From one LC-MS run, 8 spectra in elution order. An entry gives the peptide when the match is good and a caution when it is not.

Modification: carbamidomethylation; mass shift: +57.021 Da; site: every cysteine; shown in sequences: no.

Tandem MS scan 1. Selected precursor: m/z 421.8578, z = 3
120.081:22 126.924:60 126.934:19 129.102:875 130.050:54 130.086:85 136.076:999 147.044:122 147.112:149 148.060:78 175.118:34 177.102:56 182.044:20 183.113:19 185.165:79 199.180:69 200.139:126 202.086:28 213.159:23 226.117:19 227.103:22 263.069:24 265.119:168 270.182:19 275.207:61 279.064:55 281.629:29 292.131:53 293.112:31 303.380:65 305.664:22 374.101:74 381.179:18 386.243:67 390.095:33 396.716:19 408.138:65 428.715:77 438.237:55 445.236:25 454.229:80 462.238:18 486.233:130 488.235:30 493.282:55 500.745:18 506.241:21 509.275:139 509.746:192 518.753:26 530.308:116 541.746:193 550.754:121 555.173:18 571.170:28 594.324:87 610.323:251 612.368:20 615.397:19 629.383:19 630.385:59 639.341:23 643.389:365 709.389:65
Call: YEDM(ox)VTAM(diox)KK [probable]
Chemical formula: C52H86N12O20S2
Precursor mass error: -0.6 ppm
Measured neutral mass: 1262.552 Da
Assigned peaks:
120.081 22 unassigned
126.924 60 unassigned
126.934 19 unassigned
129.102 875 y1-H2O+
130.050 54 unassigned
130.086 85 y1-NH3+
136.076 999 Imm-Y
147.044 122 unassigned
147.112 149 y1+
148.060 78 unassigned
175.118 34 unassigned
177.102 56 unassigned
182.044 20 unassigned
183.113 19 unassigned
185.165 79 unassigned
199.180 69 unassigned
200.139 126 unassigned
202.086 28 unassigned
213.159 23 unassigned
226.117 19 unassigned
227.103 22 unassigned
263.069 24 int DM(ox)
265.119 168 a2+
270.182 19 unassigned
275.207 61 y2+
279.064 55 unassigned
281.629 29 unassigned
292.131 53 int M(diox)K
293.112 31 b2+
303.380 65 unassigned
305.664 22 y5++
374.101 74 unassigned
381.179 18 unassigned
386.243 67 unassigned
390.095 33 unassigned
396.716 19 y7-CH4SO++
408.138 65 b3+
428.715 77 y7++
438.237 55 y3+
445.236 25 unassigned
454.229 80 y8-CH4SO++
462.238 18 unassigned
486.233 130 y8++
488.235 30 unassigned
493.282 55 unassigned
500.745 18 unassigned
506.241 21 unassigned
509.275 139 y4+
509.746 192 unassigned
518.753 26 y9-CH4SO++
530.308 116 unassigned
541.746 193 y9-H2O++
550.754 121 y9++
555.173 18 b4+
571.170 28 unassigned
594.324 87 unassigned
610.323 251 y5+
612.368 20 unassigned
615.397 19 unassigned
629.383 19 unassigned
630.385 59 unassigned
639.341 23 unassigned
643.389 365 unassigned
709.389 65 y6+

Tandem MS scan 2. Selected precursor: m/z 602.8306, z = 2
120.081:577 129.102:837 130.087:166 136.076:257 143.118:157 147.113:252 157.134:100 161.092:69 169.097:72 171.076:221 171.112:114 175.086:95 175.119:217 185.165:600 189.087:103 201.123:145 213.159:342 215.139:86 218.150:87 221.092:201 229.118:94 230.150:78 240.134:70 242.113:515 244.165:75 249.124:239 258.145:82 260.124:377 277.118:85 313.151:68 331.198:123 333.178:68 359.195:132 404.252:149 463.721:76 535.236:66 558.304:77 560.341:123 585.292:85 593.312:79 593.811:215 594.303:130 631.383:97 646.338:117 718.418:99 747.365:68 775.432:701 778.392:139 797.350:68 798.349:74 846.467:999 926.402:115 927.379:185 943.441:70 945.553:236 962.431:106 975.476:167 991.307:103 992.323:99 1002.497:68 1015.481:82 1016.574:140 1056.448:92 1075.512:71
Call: TSAVAGSAGVGSLK [secure]
Chemical formula: C50H89N15O19
Precursor mass error: +0.6 ppm
Measured neutral mass: 1203.647 Da
Assigned peaks:
120.081 577 unassigned
129.102 837 y1-H2O+
130.087 166 y1-NH3+
136.076 257 unassigned
143.118 157 unassigned
147.113 252 y1+
157.134 100 unassigned
161.092 69 a2+
169.097 72 unassigned
171.076 221 b2-H2O+
171.112 114 unassigned
175.086 95 unassigned
175.119 217 unassigned
185.165 600 unassigned
189.087 103 b2+
201.123 145 unassigned
213.159 342 unassigned
215.139 86 unassigned
218.150 87 unassigned
221.092 201 unassigned
229.118 94 unassigned
230.150 78 unassigned
240.134 70 int SAV-H2O
242.113 515 b3-H2O+
244.165 75 unassigned
249.124 239 unassigned
258.145 82 int SAV
260.124 377 b3+
277.118 85 unassigned
313.151 68 unassigned
331.198 123 a4+
333.178 68 unassigned
359.195 132 b4+
404.252 149 y4+
463.721 76 unassigned
535.236 66 unassigned
558.304 77 unassigned
560.341 123 y6+
585.292 85 unassigned
593.312 79 unassigned
593.811 215 unassigned
594.303 130 unassigned
631.383 97 y7+
646.338 117 unassigned
718.418 99 y8+
747.365 68 unassigned
775.432 701 y9+
778.392 139 unassigned
797.350 68 unassigned
798.349 74 unassigned
846.467 999 y10+
926.402 115 unassigned
927.379 185 unassigned
943.441 70 unassigned
945.553 236 y11+
962.431 106 unassigned
975.476 167 unassigned
991.307 103 unassigned
992.323 99 unassigned
1002.497 68 unassigned
1015.481 82 unassigned
1016.574 140 y12+
1056.448 92 unassigned
1075.512 71 unassigned

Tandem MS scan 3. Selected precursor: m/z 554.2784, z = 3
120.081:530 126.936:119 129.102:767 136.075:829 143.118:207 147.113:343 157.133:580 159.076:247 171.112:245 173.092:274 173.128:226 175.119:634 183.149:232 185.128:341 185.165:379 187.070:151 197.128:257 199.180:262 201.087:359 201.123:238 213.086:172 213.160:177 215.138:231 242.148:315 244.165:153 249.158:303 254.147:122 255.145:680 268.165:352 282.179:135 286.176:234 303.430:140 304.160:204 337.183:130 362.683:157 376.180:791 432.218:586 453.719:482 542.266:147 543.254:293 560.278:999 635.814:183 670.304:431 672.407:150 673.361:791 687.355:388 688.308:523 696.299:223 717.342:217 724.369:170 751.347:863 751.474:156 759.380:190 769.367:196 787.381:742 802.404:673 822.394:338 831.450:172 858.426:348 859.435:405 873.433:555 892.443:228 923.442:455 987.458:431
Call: KLDDESVAELQQER isolated at M+1 [secure]
Chemical formula: C68H114N20O28
Taxon: Stylophora pistillata
Measured neutral mass: 1659.813 Da (M+1 peak)
Assigned peaks:
120.081 530 unassigned
126.936 119 unassigned
129.102 767 unassigned
136.075 829 unassigned
143.118 207 unassigned
147.113 343 unassigned
157.133 580 unassigned
159.076 247 unassigned
171.112 245 unassigned
173.092 274 unassigned
173.128 226 unassigned
175.119 634 y1+
183.149 232 unassigned
185.128 341 unassigned
185.165 379 unassigned
187.070 151 unassigned
197.128 257 unassigned
199.180 262 unassigned
201.087 359 unassigned
201.123 238 unassigned
213.086 172 unassigned
213.160 177 unassigned
215.138 231 unassigned
242.148 315 unassigned
244.165 153 unassigned
249.158 303 unassigned
254.147 122 unassigned
255.145 680 unassigned
268.165 352 unassigned
282.179 135 unassigned
286.176 234 unassigned
303.430 140 unassigned
304.160 204 y2+
337.183 130 y5++
362.683 157 unassigned
376.180 791 unassigned
432.218 586 y3+
453.719 482 unassigned
542.266 147 y4-H2O+
543.254 293 y4-NH3+
560.278 999 y4+
635.814 183 unassigned
670.304 431 b6-H2O+
672.407 150 unassigned
673.361 791 y5+
687.355 388 unassigned
688.308 523 b6+
696.299 223 unassigned
717.342 217 unassigned
724.369 170 unassigned
751.347 863 unassigned
751.474 156 unassigned
759.380 190 unassigned
769.367 196 b7-H2O+
787.381 742 b7+
802.404 673 y6+
822.394 338 unassigned
831.450 172 unassigned
858.426 348 b8+
859.435 405 b8+ isotope
873.433 555 y7+
892.443 228 unassigned
923.442 455 unassigned
987.458 431 b9+

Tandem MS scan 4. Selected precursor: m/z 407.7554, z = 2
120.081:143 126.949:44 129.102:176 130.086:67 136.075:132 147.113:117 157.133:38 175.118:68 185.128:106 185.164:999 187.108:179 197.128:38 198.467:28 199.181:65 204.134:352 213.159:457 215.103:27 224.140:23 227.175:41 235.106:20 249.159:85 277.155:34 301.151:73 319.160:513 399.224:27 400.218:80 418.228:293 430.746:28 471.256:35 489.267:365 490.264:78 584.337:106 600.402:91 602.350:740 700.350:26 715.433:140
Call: VLLAVN(deam)GK [secure]
Chemical formula: C37H67N9O11
Precursor mass error: +0.3 ppm
Taxon: Stylophora pistillata
Measured neutral mass: 813.496 Da
Assigned peaks:
120.081 143 unassigned
126.949 44 unassigned
129.102 176 y1-H2O+
130.086 67 y1-NH3+
136.075 132 unassigned
147.113 117 y1+
157.133 38 int LA-CO
175.118 68 unassigned
185.128 106 int LA
185.164 999 a2+
187.108 179 y2-NH3+
197.128 38 unassigned
198.467 28 unassigned
199.181 65 int LL-CO
204.134 352 y2+
213.159 457 b2+
215.103 27 int VN(deam)
224.140 23 unassigned
227.175 41 int LL
235.106 20 unassigned
249.159 85 unassigned
277.155 34 unassigned
301.151 73 y3-H2O+
319.160 513 y3+
399.224 27 int LAVN(deam)
400.218 80 y4-H2O+
418.228 293 y4+
430.746 28 unassigned
471.256 35 unassigned
489.267 365 y5+
490.264 78 unassigned
584.337 106 unassigned
600.402 91 unassigned
602.350 740 y6+
700.350 26 unassigned
715.433 140 y7+

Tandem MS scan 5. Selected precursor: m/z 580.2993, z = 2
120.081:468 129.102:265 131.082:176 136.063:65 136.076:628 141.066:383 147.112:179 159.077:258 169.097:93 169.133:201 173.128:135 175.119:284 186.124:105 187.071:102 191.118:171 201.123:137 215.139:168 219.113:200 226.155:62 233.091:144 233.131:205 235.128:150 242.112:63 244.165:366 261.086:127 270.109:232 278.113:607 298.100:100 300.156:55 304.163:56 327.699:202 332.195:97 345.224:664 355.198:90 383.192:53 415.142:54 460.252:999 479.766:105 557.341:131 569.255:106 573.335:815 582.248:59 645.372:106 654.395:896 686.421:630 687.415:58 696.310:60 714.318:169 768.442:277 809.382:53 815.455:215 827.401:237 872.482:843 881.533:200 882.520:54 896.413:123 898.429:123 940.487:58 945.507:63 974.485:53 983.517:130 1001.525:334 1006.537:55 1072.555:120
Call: GTEGELLN(deam)GIR [secure]
Chemical formula: C48H82N14O19
Precursor mass error: -3.5 ppm
Measured neutral mass: 1158.584 Da
Assigned peaks:
120.081 468 unassigned
129.102 265 unassigned
131.082 176 a2+
136.063 65 unassigned
136.076 628 unassigned
141.066 383 b2-H2O+
147.112 179 unassigned
159.077 258 b2+
169.097 93 unassigned
169.133 201 unassigned
173.128 135 unassigned
175.119 284 y1+
186.124 105 unassigned
187.071 102 int EG
191.118 171 unassigned
201.123 137 unassigned
215.139 168 unassigned
219.113 200 unassigned
226.155 62 unassigned
233.091 144 unassigned
233.131 205 unassigned
235.128 150 unassigned
242.112 63 unassigned
244.165 366 unassigned
261.086 127 unassigned
270.109 232 b3-H2O+
278.113 607 unassigned
298.100 100 unassigned
300.156 55 int GEL
304.163 56 unassigned
327.699 202 unassigned
332.195 97 unassigned
345.224 664 y3+
355.198 90 unassigned
383.192 53 unassigned
415.142 54 unassigned
460.252 999 y4+
479.766 105 unassigned
557.341 131 unassigned
569.255 106 b6-H2O+
573.335 815 y5+
582.248 59 unassigned
645.372 106 unassigned
654.395 896 unassigned
686.421 630 y6+
687.415 58 unassigned
696.310 60 unassigned
714.318 169 unassigned
768.442 277 unassigned
809.382 53 unassigned
815.455 215 y7+
827.401 237 unassigned
872.482 843 y8+
881.533 200 unassigned
882.520 54 unassigned
896.413 123 unassigned
898.429 123 unassigned
940.487 58 unassigned
945.507 63 unassigned
974.485 53 unassigned
983.517 130 y9-H2O+
1001.525 334 y9+
1006.537 55 unassigned
1072.555 120 unassigned

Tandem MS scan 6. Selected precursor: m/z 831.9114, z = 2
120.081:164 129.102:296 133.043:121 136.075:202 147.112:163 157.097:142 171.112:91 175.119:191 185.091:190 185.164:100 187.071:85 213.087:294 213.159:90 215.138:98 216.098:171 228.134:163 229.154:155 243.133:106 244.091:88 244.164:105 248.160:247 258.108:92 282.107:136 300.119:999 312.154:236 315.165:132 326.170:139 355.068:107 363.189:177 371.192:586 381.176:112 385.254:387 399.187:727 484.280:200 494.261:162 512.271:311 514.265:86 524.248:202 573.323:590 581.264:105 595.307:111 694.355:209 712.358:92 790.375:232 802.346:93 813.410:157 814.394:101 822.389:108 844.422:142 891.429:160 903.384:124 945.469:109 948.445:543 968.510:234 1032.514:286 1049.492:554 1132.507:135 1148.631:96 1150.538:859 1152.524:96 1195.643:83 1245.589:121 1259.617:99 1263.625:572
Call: SPDVLTTGTGCPIDTK isolated at M+1 [secure]
Chemical formula: C69H116N18O27S
Taxon: Stylophora pistillata
Measured neutral mass: 1661.808 Da (M+1 peak)
Assigned peaks:
120.081 164 unassigned
129.102 296 y1-H2O+
133.043 121 Imm-C(cam)
136.075 202 unassigned
147.112 163 y1+
157.097 142 a2+
171.112 91 unassigned
175.119 191 unassigned
185.091 190 b2+
185.164 100 int VL-CO
187.071 85 unassigned
213.087 294 int PD
213.159 90 int VL
215.138 98 int LT
216.098 171 int GTG
228.134 163 unassigned
229.154 155 unassigned
243.133 106 unassigned
244.091 88 unassigned
244.164 105 unassigned
248.160 247 y2+
258.108 92 unassigned
282.107 136 b3-H2O+
300.119 999 b3+
312.154 236 int PDV
315.165 132 unassigned
326.170 139 int PID
355.068 107 unassigned
363.189 177 y3+
371.192 586 a4+
381.176 112 b4-H2O+
385.254 387 unassigned
399.187 727 b4+
484.280 200 unassigned
494.261 162 b5-H2O+
512.271 311 b5+
514.265 86 unassigned
524.248 202 unassigned
573.323 590 y5+
581.264 105 unassigned
595.307 111 b6-H2O+
694.355 209 unassigned
712.358 92 unassigned
790.375 232 y7+
802.346 93 unassigned
813.410 157 unassigned
814.394 101 unassigned
822.389 108 unassigned
844.422 142 unassigned
891.429 160 y8+
903.384 124 unassigned
945.469 109 unassigned
948.445 543 y9+
968.510 234 unassigned
1032.514 286 unassigned
1049.492 554 y10+
1132.507 135 unassigned
1148.631 96 unassigned
1150.538 859 y11+
1152.524 96 unassigned
1195.643 83 unassigned
1245.589 121 unassigned
1259.617 99 unassigned
1263.625 572 y12+

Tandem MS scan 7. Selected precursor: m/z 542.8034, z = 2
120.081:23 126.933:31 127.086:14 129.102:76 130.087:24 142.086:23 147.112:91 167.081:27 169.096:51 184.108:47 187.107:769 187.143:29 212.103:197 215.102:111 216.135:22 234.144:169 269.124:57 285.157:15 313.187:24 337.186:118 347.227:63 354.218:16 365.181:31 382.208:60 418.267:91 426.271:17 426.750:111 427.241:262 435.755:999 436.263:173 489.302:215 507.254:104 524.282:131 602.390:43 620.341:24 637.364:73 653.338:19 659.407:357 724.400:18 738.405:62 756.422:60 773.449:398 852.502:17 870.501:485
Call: DVPNGLAAISK [uncertain] or DVPNGLAALSK [uncertain]
Mass alone cannot separate the I and L versions.
Measured neutral mass: 1083.592 Da
Assigned peaks (best match):
120.081 23 unassigned
126.933 31 unassigned
127.086 14 unassigned
129.102 76 y1-H2O+
130.087 24 y1-NH3+
142.086 23 unassigned
147.112 91 y1+
167.081 27 unassigned
169.096 51 unassigned
184.108 47 int PN-CO
187.107 769 a2+
187.143 29 unassigned
212.103 197 int PN
215.102 111 b2+
216.135 22 y2-H2O+
234.144 169 y2+
269.124 57 int PNG
285.157 15 int NGL
313.187 24 int GLAA
337.186 118 unassigned
347.227 63 y3+
354.218 16 unassigned
365.181 31 unassigned
382.208 60 int PNGL
418.267 91 y4+
426.271 17 unassigned
426.750 111 y9-H2O++
427.241 262 y9-NH3++
435.755 999 y9++
436.263 173 unassigned
489.302 215 y5+
507.254 104 unassigned
524.282 131 int PNGLAA
602.390 43 y6+
620.341 24 unassigned
637.364 73 unassigned
653.338 19 unassigned
659.407 357 y7+
724.400 18 unassigned
738.405 62 unassigned
756.422 60 y8-NH3+
773.449 398 y8+
852.502 17 unassigned
870.501 485 y9+

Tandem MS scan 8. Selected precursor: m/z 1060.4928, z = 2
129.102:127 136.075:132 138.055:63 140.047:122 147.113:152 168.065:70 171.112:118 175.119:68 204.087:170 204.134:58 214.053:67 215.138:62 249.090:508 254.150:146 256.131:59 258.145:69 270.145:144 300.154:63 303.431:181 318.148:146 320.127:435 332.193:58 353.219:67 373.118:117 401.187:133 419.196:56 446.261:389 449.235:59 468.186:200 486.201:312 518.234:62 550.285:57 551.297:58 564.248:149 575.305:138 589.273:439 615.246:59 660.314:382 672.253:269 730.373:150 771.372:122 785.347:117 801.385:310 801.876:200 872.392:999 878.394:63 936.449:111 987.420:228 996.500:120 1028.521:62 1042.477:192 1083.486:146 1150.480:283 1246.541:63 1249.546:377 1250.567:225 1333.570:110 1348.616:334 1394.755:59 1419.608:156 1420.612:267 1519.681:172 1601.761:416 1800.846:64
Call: TM(ox)APTPGVVVYDPDAPCGAGK isolated at M+1 [secure]
Chemical formula: C91H143N23O31S2
Measured neutral mass: 2118.971 Da (M+1 peak)
Assigned peaks:
129.102 127 y1-H2O+
136.075 132 Imm-Y
138.055 63 unassigned
140.047 122 unassigned
147.113 152 y1+
168.065 70 unassigned
171.112 118 unassigned
175.119 68 unassigned
204.087 170 unassigned
204.134 58 y2+
214.053 67 unassigned
215.138 62 unassigned
249.090 508 b2+
254.150 146 int PGV
256.131 59 b3-CH4SO+
258.145 69 y3-NH3+
270.145 144 int APT
300.154 63 unassigned
303.431 181 unassigned
318.148 146 unassigned
320.127 435 b3+
332.193 58 y4+
353.219 67 int PGVV
373.118 117 unassigned
401.187 133 unassigned
419.196 56 unassigned
446.261 389 unassigned
449.235 59 unassigned
468.186 200 unassigned
486.201 312 unassigned
518.234 62 unassigned
550.285 57 unassigned
551.297 58 unassigned
564.248 149 unassigned
575.305 138 unassigned
589.273 439 y6+
615.246 59 unassigned
660.314 382 y7+
672.253 269 unassigned
730.373 150 unassigned
771.372 122 b8+
785.347 117 unassigned
801.385 310 y16++
801.876 200 unassigned
872.392 999 y9+
878.394 63 unassigned
936.449 111 unassigned
987.420 228 y10+
996.500 120 unassigned
1028.521 62 unassigned
1042.477 192 unassigned
1083.486 146 unassigned
1150.480 283 y11+
1246.541 63 unassigned
1249.546 377 y12+
1250.567 225 unassigned
1333.570 110 unassigned
1348.616 334 y13+
1394.755 59 unassigned
1419.608 156 unassigned
1420.612 267 unassigned
1519.681 172 unassigned
1601.761 416 y16+
1800.846 64 unassigned

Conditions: Digest: trypsin. Frag. method: HCD.